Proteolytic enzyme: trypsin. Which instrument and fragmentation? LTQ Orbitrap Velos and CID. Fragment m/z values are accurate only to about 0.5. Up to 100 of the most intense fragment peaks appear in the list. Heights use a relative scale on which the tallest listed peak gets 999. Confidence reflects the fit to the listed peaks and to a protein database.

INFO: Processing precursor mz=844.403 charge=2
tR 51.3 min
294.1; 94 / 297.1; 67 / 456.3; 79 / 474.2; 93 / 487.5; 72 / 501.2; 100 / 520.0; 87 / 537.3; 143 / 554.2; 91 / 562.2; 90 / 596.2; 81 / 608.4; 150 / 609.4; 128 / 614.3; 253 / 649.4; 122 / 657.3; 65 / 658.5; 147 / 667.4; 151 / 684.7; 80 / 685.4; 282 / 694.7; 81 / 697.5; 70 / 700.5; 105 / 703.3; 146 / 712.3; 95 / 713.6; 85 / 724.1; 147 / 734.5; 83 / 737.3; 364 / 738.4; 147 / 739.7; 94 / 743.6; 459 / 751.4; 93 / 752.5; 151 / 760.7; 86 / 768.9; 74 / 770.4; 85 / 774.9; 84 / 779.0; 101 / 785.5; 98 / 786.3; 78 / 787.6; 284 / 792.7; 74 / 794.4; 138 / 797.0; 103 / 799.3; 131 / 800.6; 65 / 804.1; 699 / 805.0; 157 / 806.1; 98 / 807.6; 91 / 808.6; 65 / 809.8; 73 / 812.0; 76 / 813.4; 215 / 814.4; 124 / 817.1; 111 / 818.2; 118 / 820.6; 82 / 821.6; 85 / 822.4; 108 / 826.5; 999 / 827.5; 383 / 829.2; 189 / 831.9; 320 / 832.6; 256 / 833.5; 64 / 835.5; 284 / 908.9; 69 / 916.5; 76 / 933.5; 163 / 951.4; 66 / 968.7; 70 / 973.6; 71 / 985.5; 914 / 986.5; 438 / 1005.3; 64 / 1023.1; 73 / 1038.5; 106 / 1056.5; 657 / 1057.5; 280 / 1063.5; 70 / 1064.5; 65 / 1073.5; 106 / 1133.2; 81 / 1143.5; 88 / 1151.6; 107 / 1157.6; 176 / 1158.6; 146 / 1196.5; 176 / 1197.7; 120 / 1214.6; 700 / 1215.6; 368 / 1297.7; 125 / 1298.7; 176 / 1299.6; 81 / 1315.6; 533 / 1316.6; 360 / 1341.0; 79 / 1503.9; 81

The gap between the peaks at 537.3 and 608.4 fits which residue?
Spacing 71.1 -> alanine (A), residue mass 71.0.

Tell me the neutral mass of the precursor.
Mass (neutral) 1686.791 Da, computed as (m/z − 1.00728) × 2.

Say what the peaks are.
294.1 is y(2)+, 537.3 is y(4)+, 608.4 is y(5)+, 737.3 is y(6)+, 985.5 is y(8)+, 1056.5 is y(9)+, 1157.6 is y(10)+, 1214.6 is y(11)+, 1315.6 is y(12)+, 658.5 is y(12)++, 724.1 is y(13)++, 752.5 is y(14)++, 474.2 is b(5)+, 703.3 is b(8)+, 951.4 is b(10)+, 1151.6 is b(12)+, 1038.5 is y(9)-H2O+, 1196.5 is y(11)-H2O+, 456.3 is b(5)-H2O+, 614.3 is b(7)-H2O+, 933.5 is b(10)-H2O+, 822.4 is a(9)+, 835.5 is prec-H2O++, 738.4 is y(6)+ isotope, 986.5 is y(8)+ isotope, 1057.5 is y(9)+ isotope, 1158.6 is y(10)+ isotope, 1197.7 is y(11)-H2O+ isotope, 1215.6 is y(11)+ isotope, 1316.6 is y(12)+ isotope

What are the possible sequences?
LAGMTGTAFTEANEFK
Confidence: very strong
Also possible: -